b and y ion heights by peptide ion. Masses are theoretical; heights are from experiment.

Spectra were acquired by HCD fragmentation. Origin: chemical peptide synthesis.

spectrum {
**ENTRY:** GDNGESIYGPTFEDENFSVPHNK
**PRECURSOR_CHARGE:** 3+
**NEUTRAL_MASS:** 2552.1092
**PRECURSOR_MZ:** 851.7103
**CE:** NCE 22
"MZ","Abund","annotation"
"261.156","3","y2"
"287.099","4","b3"
"344.120","4","b4"
"473.163","12","b5"
"495.267","36","y4"
"560.195","4","b6"
"673.279","12","b7"
"681.368","7","y6"
"731.833","3","y12²⁺"
"830.884","21","y14²⁺"
"836.342","9","b8"
"859.394","74","y15²⁺"
"893.364","1","b9"
"940.926","100","y16²⁺"
"942.479","3","y8"
"997.468","24","y17²⁺"
"1040.984","62","y18²⁺"
"1105.505","8","y19²⁺"
"1134.016","14","y20²⁺"
"1186.549","1","y10"
"1315.591","3","y11"
}

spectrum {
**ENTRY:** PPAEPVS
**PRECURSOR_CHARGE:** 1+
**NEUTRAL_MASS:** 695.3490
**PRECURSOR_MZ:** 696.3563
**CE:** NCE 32
"MZ","Abund","annotation"
"195.113","5","b2"
"205.118","3","y2"
"266.150","8","b3"
"302.171","24","y3"
"395.193","100","b4"
"431.214","5","y4"
"492.245","6","b5"
"591.314","19","b6"
"599.304","22","y6"
}

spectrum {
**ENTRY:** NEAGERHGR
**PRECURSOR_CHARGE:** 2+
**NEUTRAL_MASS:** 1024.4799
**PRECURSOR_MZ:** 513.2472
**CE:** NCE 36
"MZ","Abund","annotation"
"175.119","42","y1"
"232.140","17","y2"
"244.093","48","b2"
"263.154","33","y4²⁺"
"315.130","14","b3"
"327.675","2","y5²⁺"
"356.186","5","y6²⁺"
"369.199","41","y3"
"391.704","100","y7²⁺"
"456.226","10","y8²⁺"
"501.194","2","b5"
"525.300","6","y4"
"657.295","14","b6"
"711.365","7","y6"
"782.402","7","y7"
"794.354","5","b7"
"851.375","17","b8"
}

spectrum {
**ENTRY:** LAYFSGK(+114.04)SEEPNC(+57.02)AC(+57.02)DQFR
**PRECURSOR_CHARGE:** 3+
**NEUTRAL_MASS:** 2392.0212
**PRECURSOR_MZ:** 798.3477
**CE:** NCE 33
"MZ","Abund","annotation"
"175.119","10","y1"
"185.128","33","b2"
"283.140","28","y4²⁺"
"322.187","8","y2"
"348.192","16","b3"
"450.246","26","y3"
"565.273","13","y4"
"584.237","18","y9²⁺"
"725.304","36","y5"
"796.341","33","y6"
"877.865","4","y13²⁺"
"881.452","3","b7"
"906.375","5","y14²⁺"
"949.891","7","y15²⁺"
"956.371","29","y7"
"1023.426","3","y16²⁺"
"1070.414","20","y8"
"1167.467","100","y9"
"1296.510","17","y10"
"1425.552","12","y11"
"1512.584","25","y12"
}

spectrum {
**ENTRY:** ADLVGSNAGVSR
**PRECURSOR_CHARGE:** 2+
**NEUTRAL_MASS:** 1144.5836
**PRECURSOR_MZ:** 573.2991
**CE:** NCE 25
"MZ","Abund","annotation"
"187.071","3","b2"
"262.151","7","y2"
"300.155","59","b3"
"361.219","1","y3"
"399.224","17","b4"
"418.241","8","y4"
"423.725","9","y9²⁺"
"456.245","3","b5"
"480.267","12","y10²⁺"
"489.278","5","y5"
"543.277","2","b6"
"603.321","7","y6"
"690.353","12","y7"
"728.357","2","b8"
"747.374","100","y8"
"846.443","22","y9"
"959.527","2","y10"
}

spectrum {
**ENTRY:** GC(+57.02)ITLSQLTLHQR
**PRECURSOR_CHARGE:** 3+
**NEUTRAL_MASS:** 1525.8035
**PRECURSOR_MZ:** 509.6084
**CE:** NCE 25
"MZ","Abund","annotation"
"175.119","2","y1"
"218.059","49","b2"
"303.178","4","y2"
"331.143","7","b3"
"384.230","1","y6²⁺"
"432.191","4","b4"
"440.236","6","y3"
"448.259","2","y7²⁺"
"491.775","27","y8²⁺"
"548.317","26","y9²⁺"
"553.320","4","y4"
"598.841","100","y10²⁺"
"654.368","11","y5"
"655.383","95","y11²⁺"
"767.452","6","y6"
"895.511","2","y7"
"982.543","5","y8"
}